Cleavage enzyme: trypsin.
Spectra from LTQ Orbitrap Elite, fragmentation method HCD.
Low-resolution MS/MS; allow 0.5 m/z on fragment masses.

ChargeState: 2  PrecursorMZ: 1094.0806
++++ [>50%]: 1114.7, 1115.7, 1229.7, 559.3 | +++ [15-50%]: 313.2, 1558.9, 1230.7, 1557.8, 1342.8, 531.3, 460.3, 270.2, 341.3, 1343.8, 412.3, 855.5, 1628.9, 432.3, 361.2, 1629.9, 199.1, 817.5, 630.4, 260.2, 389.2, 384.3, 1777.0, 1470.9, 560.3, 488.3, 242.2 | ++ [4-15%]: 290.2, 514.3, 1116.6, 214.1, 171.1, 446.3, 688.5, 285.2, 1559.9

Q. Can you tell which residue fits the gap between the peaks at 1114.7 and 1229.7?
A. The observed gap, 115.0, agrees with the residue mass of aspartate (D), 115.0.

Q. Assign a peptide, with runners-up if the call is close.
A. VVAAAFASQLDPTVEELADIK (prob. 99%)

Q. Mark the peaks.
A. 171.1 -> a2, 199.1 -> b2, 242.2 -> a3 or y2-H2O, 260.2 -> y2, 270.2 -> b3, 313.2 -> a4, 341.3 -> b4, 384.3 -> a5, 412.3 -> b5, 446.3 -> y4, 531.3 -> a6, 559.3 -> y5 or b6, 630.4 -> b7, 688.5 -> y6, 817.5 -> y7, 1114.7 -> y10, 1115.7 -> y10 M+1, 1229.7 -> y11, 1230.7 -> y11 M+1, 1342.8 -> y12, 1343.8 -> y12 M+1, 1470.9 -> y13, 1557.8 -> y14, 1558.9 -> y14 M+1, 1628.9 -> y15 or b16